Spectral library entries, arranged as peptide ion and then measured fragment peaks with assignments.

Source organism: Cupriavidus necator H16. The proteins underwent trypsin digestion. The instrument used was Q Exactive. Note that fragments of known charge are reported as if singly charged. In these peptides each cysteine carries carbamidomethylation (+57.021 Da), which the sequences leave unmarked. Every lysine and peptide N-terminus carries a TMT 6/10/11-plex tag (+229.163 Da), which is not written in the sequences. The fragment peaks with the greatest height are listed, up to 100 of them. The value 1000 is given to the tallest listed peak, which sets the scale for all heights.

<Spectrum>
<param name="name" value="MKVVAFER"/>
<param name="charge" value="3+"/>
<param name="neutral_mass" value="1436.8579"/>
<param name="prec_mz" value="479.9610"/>
<MZ>102.0560 110.0722 112.0879 113.0720 115.0875 116.0715 120.0817 143.1187 155.0826 155.1269 156.1241 157.1094 157.1342 158.0933 159.0925 172.0979 173.1506 175.1200 185.1295 186.1540 190.1309 200.0928 226.1199 230.1715 269.1258 277.1195 287.1364 301.2454 315.2610 316.2277 329.2403 333.2171 343.2562 361.2125 376.2775 386.2978 400.2777 414.2933 442.3245 472.2897 499.3460 499.3821 507.3175 513.3615 522.2693 527.3774 563.3552 564.3399 571.3577 582.3827 600.3934 621.3375 640.4615 661.3928 690.4763 718.4722 720.4058 769.5030 783.5073 786.5313 789.5455 801.5031 803.5094 804.5052 817.5403 832.5282 888.6146 897.6115 916.6093 925.6060 937.6273 953.6136 958.6308 980.5942 987.6473 1036.6962 1053.5850 1059.6388 1077.6636 1107.7299 1110.6064 1125.7367 1127.6267 1127.7289 1128.7467 1129.6289 1134.7153 1160.6853 1206.8019 1208.7053 1211.6956 1235.7578 1247.7147 1263.7452 1265.7249 1281.8456 1282.7496 1311.7511 1435.9644 1437.8678</MZ>
<height>60 36 398 48 47 55 155 29 25 45 30 21 23 64 25 33 80 360 53 72 30 33 20 590 43 21 24 56 70 24 94 21 146 22 87 31 44 247 47 40 27 36 21 40 42 289 20 55 22 27 22 37 101 109 45 74 37 82 25 138 73 21 24 45 131 32 54 105 199 67 49 33 365 21 281 29 30 44 54 126 36 37 114 34 21 126 81 27 44 59 24 27 30 62 47 423 872 26 578 1000</height>
<ion>"imm E" "" "imm R-NH3" "" "" "" "imm F" "" "" "" "" "y1-H2O" "" "y1-NH3" "" "" "" "y1" "" "" "" "" "y3^2+" "cleaved tag" "" "" "y2-NH3" "" "" "" "" "a1" "" "b1" "" "" "" "" "" "" "" "" "" "" "y4" "" "" "" "" "" "" "y5" "" "" "a2" "b2" "y6" "" "" "" "a3" "" "" "" "b3" "" "a4" "" "b4" "" "" "" "" "" "b5" "" "" "" "y7" "" "" "" "" "" "" "" "b6" "" "" "" "" "" "" "" "" "" "" "" "" "parent"</ion>
</Spectrum>
Assignment confidence: secure

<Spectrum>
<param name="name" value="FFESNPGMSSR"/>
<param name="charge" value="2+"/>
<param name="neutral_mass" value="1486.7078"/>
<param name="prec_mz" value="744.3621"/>
<MZ>101.0720 102.0558 104.0538 110.0721 112.0877 113.0715 115.0875 116.0715 120.0815 132.0664 136.0764 141.1028 143.1186 144.0774 155.0823 156.0775 158.0932 159.0920 167.0561 167.0935 168.0777 169.0980 169.1344 171.1134 173.0927 173.1504 175.1197 176.1604 183.0888 185.0929 186.1536 188.1607 193.0980 199.0723 201.1243 202.0832 203.1032 209.0933 212.1037 229.1680 230.1712 231.0986 233.0932 245.1252 262.1523 273.2139 286.1233 294.1093 299.0620 301.2087 315.2603 329.2395 332.1576 343.2549 349.1840 349.2450 355.1436 373.1550 376.2769 377.2402 414.2936 477.2140 496.2409 496.3156 496.7404 524.3083 527.3764 546.3817 574.2651 598.4120 617.2726 625.3529 634.2991 638.3258 653.3514 722.3743 731.3120 740.3828 748.3387 826.4304 835.3756 836.4141 854.4255 890.5104 964.4183 968.4437 1008.4954 1081.5171 1111.4832 1139.5281 1258.5513 1312.5602 1314.5895 1315.5786 1329.5873 1332.5958 1469.6923 1485.8026 1487.7133 1487.9231</MZ>
<height>32 21 38 54 68 16 25 24 86 31 123 35 44 24 54 18 91 15 17 41 16 33 16 18 17 81 260 16 19 19 73 19 23 18 17 23 44 51 17 17 627 27 20 41 48 30 30 54 18 61 23 24 29 22 20 109 21 25 134 176 51 18 15 27 16 73 25 15 25 18 71 25 129 20 115 17 25 82 17 36 103 17 165 19 58 27 69 19 146 30 84 18 17 54 121 467 54 32 1000 101</height>
<ion>"" "imm E" "imm M" "" "imm R-NH3" "" "" "" "imm F" "" "" "" "" "" "" "" "y1-NH3" "" "" "" "" "" "" "" "" "" "y1" "" "" "" "" "" "" "" "" "" "" "" "" "" "cleaved tag" "" "" "y2-NH3" "y2" "" "internal PGM" "" "" "" "" "" "y3-NH3" "" "y3" "a1" "" "internal PGMS" "" "b1" "" "" "" "a2" "" "b2" "" "" "" "" "y6-NH3" "a3" "y6" "" "b3" "b4-H2O" "y7-NH3" "b4" "y7" "a5" "y8" "b5-H2O" "b5" "" "y9" "" "b7" "" "y10" "" "" "" "" "" "" "" "" "" "parent" ""</ion>
</Spectrum>
Assignment confidence: secure

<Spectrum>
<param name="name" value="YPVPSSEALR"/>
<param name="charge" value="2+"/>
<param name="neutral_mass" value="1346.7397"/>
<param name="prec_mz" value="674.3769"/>
<MZ>101.0719 102.0560 110.0723 112.0879 115.0876 116.0715 136.0765 143.1187 155.1269 156.1141 157.1344 158.0934 169.0982 169.1346 173.1297 173.1507 175.1200 185.1294 186.1541 187.1453 197.1296 201.1245 215.1401 229.1682 229.1874 230.1716 236.1044 242.0783 252.1359 254.1147 271.1771 280.1307 288.1208 288.2047 301.2087 313.1521 315.2615 341.1475 342.2153 343.2563 359.2157 359.2425 365.2406 376.2777 380.2079 383.1572 393.2354 401.1682 429.2673 433.2993 454.2327 472.2062 472.2987 476.2522 490.2875 504.3371 528.3361 537.2690 543.3365 548.3264 561.3626 585.2888 589.3570 614.3738 615.3743 632.3951 633.3979 659.3574 664.8782 677.3688 713.4427 714.4442 728.4554 732.4674 742.3756 759.4016 773.4383 776.4370 803.5024 821.4731 842.5087 858.4757 860.4742 874.5385 877.4853 913.5454 938.4977 955.5230 989.5151 990.5845 1003.5879 1060.5542 1116.6711 1118.5819 1173.6362 1175.6053 1191.7279 1193.6271 1346.8387 1347.7565</MZ>
<height>16 26 22 43 19 17 55 80 21 15 17 64 15 53 28 124 254 17 91 19 51 23 26 23 19 1000 15 38 46 23 36 45 22 20 31 88 93 139 17 94 19 81 212 109 29 19 282 30 29 186 18 32 98 33 38 70 15 26 64 73 39 21 134 41 95 21 50 15 43 137 15 44 18 37 35 133 28 58 38 21 33 31 22 34 90 19 24 466 33 15 48 36 18 61 51 48 134 352 521 588</height>
<ion>"" "imm E" "" "imm R-NH3" "" "" "imm Y" "" "" "" "" "y1-NH3" "" "" "" "" "y1" "" "" "" "" "" "" "" "" "cleaved tag" "" "" "" "" "y2-NH3" "" "internal SEA" "y2" "" "" "" "" "y3-NH3" "" "" "y3" "a1" "" "y7^2+" "" "b1" "internal PSSE" "" "" "" "internal PSSEA" "" "" "b2" "" "" "" "" "" "a3" "internal PSSEAL" "b3" "" "" "" "" "" "" "" "" "" "" "" "y7-NH3" "y7" "b5" "" "" "" "" "y8" "b6" "" "" "" "y9-NH3" "y9" "b7" "" "" "b8" "" "" "b9" "" "" "" "" "parent"</ion>
</Spectrum>
Assignment confidence: secure

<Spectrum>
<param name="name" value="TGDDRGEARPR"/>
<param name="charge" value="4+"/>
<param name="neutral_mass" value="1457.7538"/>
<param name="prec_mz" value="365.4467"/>
<MZ>101.0718 102.0558 110.0720 112.0877 113.0717 115.0873 116.0713 136.5901 140.0824 141.0663 141.1028 143.1185 147.1133 155.0820 157.1089 157.1263 158.0930 159.0770 167.0934 169.0978 171.1497 173.1292 173.1502 175.1197 186.1534 187.0721 199.1086 201.0878 211.1200 214.1660 228.1637 230.1711 247.1977 255.1100 256.6743 258.1093 272.1728 273.2134 301.2094 307.1983 313.2450 320.2061 321.1957 330.2007 330.2713 331.2186 372.2452 376.2768 386.2612 388.2406 415.2876 427.3238 430.2063 430.2521 431.2828 443.2829 455.3189 458.2008 482.2845 499.3120 503.2677 504.3351 512.3406 516.3350 530.3047 544.3310 557.3635 562.3392 572.2837 572.3228 574.3691 581.4005 584.3237 591.4257 615.3680 627.4061 633.3776 643.3622 684.4238 685.3408 685.3776 729.4926 730.4351 763.4229 773.5469 776.5560 782.4328 800.4050 824.4507 841.4783 862.4265 897.4565 932.4669 939.4795 956.5057 960.4608 1111.5283 1229.6093 1303.6558 1457.7682</MZ>
<height>77 172 193 310 88 175 60 50 66 120 102 164 53 42 42 53 83 264 45 46 41 123 83 426 51 432 60 187 83 469 269 857 68 46 632 62 404 55 114 656 70 99 305 160 160 76 279 108 704 136 130 53 102 51 109 210 162 145 66 1000 467 84 112 90 123 109 45 41 41 100 74 50 52 191 56 160 362 128 291 49 282 316 371 67 130 47 112 73 133 335 58 113 122 184 998 141 76 46 41 204</height>
<ion>"" "imm E" "" "imm R-NH3" "" "" "" "y2^2+" "" "" "" "" "" "" "y1-H2O" "" "y1-NH3" "" "" "" "" "" "" "y1" "" "" "" "" "" "" "" "cleaved tag" "" "" "" "internal GEA" "y2" "" "" "" "" "" "" "" "" "b1" "" "" "" "b2" "" "" "" "" "" "" "" "internal DRGE" "y4-NH3" "y4" "b3" "" "" "" "" "" "" "" "" "" "" "" "" "" "" "" "" "" "" "" "y6" "" "" "" "" "" "" "" "y7-NH3" "y7" "" "" "a7" "y8-NH3" "y8" "b7" "y10-NH3" "" "" ""</ion>
</Spectrum>
Assignment confidence: secure

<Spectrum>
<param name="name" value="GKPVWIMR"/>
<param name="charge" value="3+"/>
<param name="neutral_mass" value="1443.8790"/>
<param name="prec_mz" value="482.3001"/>
<MZ>104.0537 110.0722 112.0877 113.0718 115.0873 116.0714 120.0815 132.1025 136.0764 143.1185 158.0930 159.0924 159.1337 169.1342 173.1506 174.0704 175.1198 186.1539 187.0872 188.1606 197.1292 230.1712 272.1765 287.1926 289.1337 300.1714 301.2086 304.2193 306.1605 327.1190 329.2401 345.1293 368.2024 376.2769 383.2092 400.2769 419.2451 458.3282 468.2989 477.3126 486.3236 489.3604 605.3232 616.3525 616.4570 617.3541 636.4364 644.4521 683.4449 700.3906 704.3911 718.4003 741.5059 801.4450 808.4293 810.5418 812.5786 840.5737 868.5258 891.5226 897.5955 981.6050 982.6680 998.6579 1010.6783 1026.6523 1057.5938 1111.7419 1112.6208 1128.6351 1129.6320 1136.6523 1139.7367 1157.6229 1158.7007 1215.7264 1265.6376 1269.7380 1272.7388 1285.6271 1286.7603 1290.7690 1315.7539 1444.8910</MZ>
<height>40 14 26 11 14 25 42 13 15 10 43 99 12 23 14 24 246 11 10 16 19 189 15 17 39 11 16 16 19 25 16 29 35 48 25 10 16 15 10 10 35 17 34 16 95 31 10 67 13 11 11 20 11 74 12 34 85 178 16 58 11 11 19 153 12 281 15 46 12 40 95 28 102 11 13 43 10 28 10 19 557 133 27 1000</height>
<ion>"imm M" "" "imm R-NH3" "" "" "" "" "" "" "" "y1-NH3" "imm W" "" "" "" "" "y1" "" "" "" "" "cleaved tag" "" "b1" "y2-NH3" "" "" "" "y2" "" "" "" "" "" "internal PVW" "" "y3" "" "" "" "" "" "y4" "" "a2" "" "" "b2" "" "" "y5" "" "b3" "y6" "" "" "a4" "b4" "" "" "" "" "" "a5" "" "b5" "" "a6" "" "" "" "" "b6" "" "y7" "" "" "" "" "" "" "" "" "parent"</ion>
</Spectrum>
Assignment confidence: secure

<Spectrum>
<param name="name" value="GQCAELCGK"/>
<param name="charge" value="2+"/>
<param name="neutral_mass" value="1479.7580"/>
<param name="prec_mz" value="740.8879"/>
<MZ>101.0720 110.0722 136.0763 143.1185 144.0775 158.0931 159.0774 173.1505 175.1198 186.0882 186.1541 188.1609 199.1814 212.1040 227.1766 230.1714 257.1624 259.1980 269.1256 273.2137 286.1522 287.1968 299.0629 301.2087 359.0294 376.2775 387.2568 393.2355 404.2548 415.2519 432.2495 433.2995 489.2705 506.3196 514.3001 532.3140 547.2878 560.3092 575.2826 578.3210 593.3291 618.3251 628.3431 646.3185 706.4131 747.3672 775.3620 835.4545 840.4225 860.4553 888.4478 906.4924 1020.4828 1025.5024 1048.4783 1066.5225 1105.4939 1123.5067 1126.5458 1183.5737 1251.6018 1254.6104 1307.6224 1309.6158 1325.6476 1389.7596 1462.7412 1480.7662</MZ>
<height>15 13 18 11 35 17 13 34 55 12 30 11 78 11 30 296 17 12 12 23 11 65 22 47 11 56 26 17 10 39 26 52 18 13 20 14 18 19 28 13 61 14 55 33 49 24 99 30 91 14 46 28 18 27 26 32 14 20 10 25 34 36 39 12 383 16 60 1000</height>
<ion>"imm Q" "" "" "" "" "" "" "" "" "" "" "" "" "" "" "cleaved tag" "" "a1" "" "" "" "" "" "" "" "y1" "a2" "" "" "b2" "" "y2" "" "" "" "" "a3" "" "b3" "" "y3" "a4" "" "b4" "y4" "a5" "b5" "y5" "" "a6" "b6" "y6" "a7" "" "b7" "y7" "b8" "" "" "" "" "" "" "" "" "" "" "parent"</ion>
</Spectrum>
Assignment confidence: secure